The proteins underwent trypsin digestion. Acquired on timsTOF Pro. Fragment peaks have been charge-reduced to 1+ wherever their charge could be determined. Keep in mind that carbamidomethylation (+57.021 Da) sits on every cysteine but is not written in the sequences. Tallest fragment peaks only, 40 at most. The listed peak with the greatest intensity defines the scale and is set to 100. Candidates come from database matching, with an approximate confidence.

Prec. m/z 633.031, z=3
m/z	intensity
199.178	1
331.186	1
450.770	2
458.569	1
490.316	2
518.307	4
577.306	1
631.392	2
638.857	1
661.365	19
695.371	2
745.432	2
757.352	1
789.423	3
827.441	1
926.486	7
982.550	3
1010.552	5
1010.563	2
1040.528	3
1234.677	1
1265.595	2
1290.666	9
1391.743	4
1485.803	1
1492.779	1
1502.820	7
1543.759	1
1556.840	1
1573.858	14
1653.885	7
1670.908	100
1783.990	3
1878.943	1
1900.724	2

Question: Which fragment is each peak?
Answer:
661.365: y(5)
331.186: y(5)++
789.423: y(6) +Q
926.486: y(7) +H
1040.528: y(8) +N
577.306: y(9)++ +I
1290.666: y(10) +H
695.371: y(11)++ +V
1502.820: y(12) +I
1573.858: y(13) +A
1670.908: y(14) +P
1783.990: y(15) +L
1485.803: y(12)-NH3
1556.840: y(13)-NH3
1653.885: y(14)-NH3
827.441: y(14)-NH3++
199.178: a(2)
518.307: int PAIVH
631.392: int PAIVHI

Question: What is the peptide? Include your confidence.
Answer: LLPAIVHINHQPFLER, near certain